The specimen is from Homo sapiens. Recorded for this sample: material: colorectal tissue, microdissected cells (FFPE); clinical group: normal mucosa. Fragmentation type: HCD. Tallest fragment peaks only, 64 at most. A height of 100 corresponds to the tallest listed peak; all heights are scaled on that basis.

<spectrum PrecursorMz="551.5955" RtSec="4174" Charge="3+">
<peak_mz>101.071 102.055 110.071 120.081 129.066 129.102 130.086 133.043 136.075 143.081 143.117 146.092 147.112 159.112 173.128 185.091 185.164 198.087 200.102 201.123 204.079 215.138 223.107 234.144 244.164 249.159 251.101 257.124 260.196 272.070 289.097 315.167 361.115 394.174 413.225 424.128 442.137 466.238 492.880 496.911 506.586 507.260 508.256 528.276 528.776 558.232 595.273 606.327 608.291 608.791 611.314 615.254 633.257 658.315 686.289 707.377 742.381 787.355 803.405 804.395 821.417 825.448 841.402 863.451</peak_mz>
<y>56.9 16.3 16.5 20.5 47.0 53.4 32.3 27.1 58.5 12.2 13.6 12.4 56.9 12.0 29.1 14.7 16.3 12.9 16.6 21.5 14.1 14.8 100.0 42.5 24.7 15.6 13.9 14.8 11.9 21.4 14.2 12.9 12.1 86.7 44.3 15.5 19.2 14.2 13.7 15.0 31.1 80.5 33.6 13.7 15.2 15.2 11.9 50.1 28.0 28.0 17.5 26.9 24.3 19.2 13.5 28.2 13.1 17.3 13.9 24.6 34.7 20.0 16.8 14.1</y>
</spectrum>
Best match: QC(cam)TSVGAQNTVIC(cam)SK
P(correct): 0.99
Formula: C65H113N21O25S2
Monoisotopic mass: 1651.7658 Da
Precursor error: -0.7 ppm
Matched intensity: 43%
Protein: Epithelial cell adhesion molecule (EPCAM, P16422)
Protein's organism: Homo sapiens
Measured neutral mass: 1651.765 Da
What each peak is:
101.071 a1
129.102 y1-H2O
130.086 y1-NH3
133.043 imm. C(cam)
147.112 y1
234.144 y2
257.124 internal GAQ
272.070 b2-NH3
289.097 b2
315.167 internal NTV
394.174 y3
466.238 y8-H2O 2+
507.260 y4
558.232 b5-H2O
606.327 y5
615.254 b6-H2O
686.289 b7-H2O
707.377 y6
803.405 y7-H2O
804.395 y7-NH3
821.417 y7